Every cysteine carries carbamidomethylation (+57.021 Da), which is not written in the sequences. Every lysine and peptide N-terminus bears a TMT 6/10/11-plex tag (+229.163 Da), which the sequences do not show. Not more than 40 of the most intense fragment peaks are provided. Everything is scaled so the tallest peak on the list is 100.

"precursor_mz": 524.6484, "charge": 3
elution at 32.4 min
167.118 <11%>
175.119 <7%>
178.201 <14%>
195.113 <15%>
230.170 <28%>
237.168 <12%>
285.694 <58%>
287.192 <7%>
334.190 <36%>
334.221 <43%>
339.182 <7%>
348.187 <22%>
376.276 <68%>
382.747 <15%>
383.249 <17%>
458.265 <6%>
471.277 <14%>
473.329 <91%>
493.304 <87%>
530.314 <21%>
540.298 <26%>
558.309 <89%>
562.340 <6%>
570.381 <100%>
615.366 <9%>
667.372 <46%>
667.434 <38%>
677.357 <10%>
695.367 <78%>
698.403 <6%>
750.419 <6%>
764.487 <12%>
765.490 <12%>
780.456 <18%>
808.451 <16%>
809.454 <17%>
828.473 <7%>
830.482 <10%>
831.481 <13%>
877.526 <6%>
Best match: GPSSHLPPPPK [99%]
Chemical formula: C67[13C]8H120N16[15N]2O18; Matched intensity: 78%; Backbone bonds with an ion: 9 of 10; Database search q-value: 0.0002; From protein: Protein PRRC2C (Prrc2c, Q3TLH4); Organism: Mus musculus; Measured neutral mass: 1570.923 Da; Stretches of unproven order: P2-S3
What each peak is: 376.276 y1; 473.329 y2; 237.168 y2 2+; 570.381 y3; 285.694 y3 2+; 667.434 y4; 334.221 y4 2+; 764.487 y5; 382.747 y5 2+; 287.192 b1; 471.277 b3; 558.309 b4; 695.367 b5; 348.187 b5 2+; 808.451 b6; 540.298 b4-H2O; 677.357 b5-H2O; 339.182 b5-H2O 2+; 530.314 a4; 667.372 a5; 780.456 a6; 167.118 PP-CO internal; 195.113 PP internal; 230.170 intact tag; 809.454 b6 13C

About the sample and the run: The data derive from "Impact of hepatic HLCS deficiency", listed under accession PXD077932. Sample: Mus musculus. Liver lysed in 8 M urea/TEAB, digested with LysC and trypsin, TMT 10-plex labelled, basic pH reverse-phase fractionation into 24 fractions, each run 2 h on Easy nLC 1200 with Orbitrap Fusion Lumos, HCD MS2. enzyme=trypsin. Spectra from Orbitrap Fusion Lumos, fragmentation method HCD.